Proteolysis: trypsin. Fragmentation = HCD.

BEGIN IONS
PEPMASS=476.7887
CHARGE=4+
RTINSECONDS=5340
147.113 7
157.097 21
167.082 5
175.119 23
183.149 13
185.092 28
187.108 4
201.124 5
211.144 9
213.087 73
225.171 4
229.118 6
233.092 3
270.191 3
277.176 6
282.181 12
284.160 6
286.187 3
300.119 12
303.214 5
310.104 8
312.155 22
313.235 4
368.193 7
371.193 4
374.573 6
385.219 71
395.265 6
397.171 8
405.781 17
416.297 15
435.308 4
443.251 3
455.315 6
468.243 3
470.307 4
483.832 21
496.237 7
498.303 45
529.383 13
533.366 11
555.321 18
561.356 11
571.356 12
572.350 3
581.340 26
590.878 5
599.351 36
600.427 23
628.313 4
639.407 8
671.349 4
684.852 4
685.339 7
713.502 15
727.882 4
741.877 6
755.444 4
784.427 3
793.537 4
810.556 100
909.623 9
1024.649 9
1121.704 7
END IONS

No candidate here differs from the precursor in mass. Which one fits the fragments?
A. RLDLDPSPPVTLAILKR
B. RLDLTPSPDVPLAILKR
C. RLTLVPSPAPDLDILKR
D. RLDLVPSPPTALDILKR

Choice B, RLDLTPSPDVPLAILKR.

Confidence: secure
Peak labels: [(810.556, "y7"), (213.087, "int. PD"), (385.219, "b3"), (498.303, "b4"), (599.351, "b5"), (185.092, "int. PS"), (581.340, "b5-H2O"), (175.119, "y1"), (312.155, "int. PDV"), (157.097, "int. PS-CO"), (405.781, "y7++"), (416.297, "y3"), (713.502, "y6"), (183.149, "int. PL-CO"), (529.383, "y4"), (571.356, "a5"), (282.181, "int. PLA"), (300.119, "int. SPD"), (561.356, "y10++"), (909.623, "y8"), (1024.649, "y9"), (211.144, "int. PL"), (397.171, "int. PSPD"), (1121.704, "y10"), (496.237, "int. PSPDV"), (368.193, "b3-NH3"), (395.265, "int. PLAI"), (455.315, "y8++"), (229.118, "int. LD"), (374.573, "y10+++"), (167.082, "int. PS-H2O"), (201.124, "int. LD-CO"), (303.214, "y2"), (470.307, "a4"), (270.191, "b2"), (443.251, "int. LDLT"), (286.187, "y2-NH3")]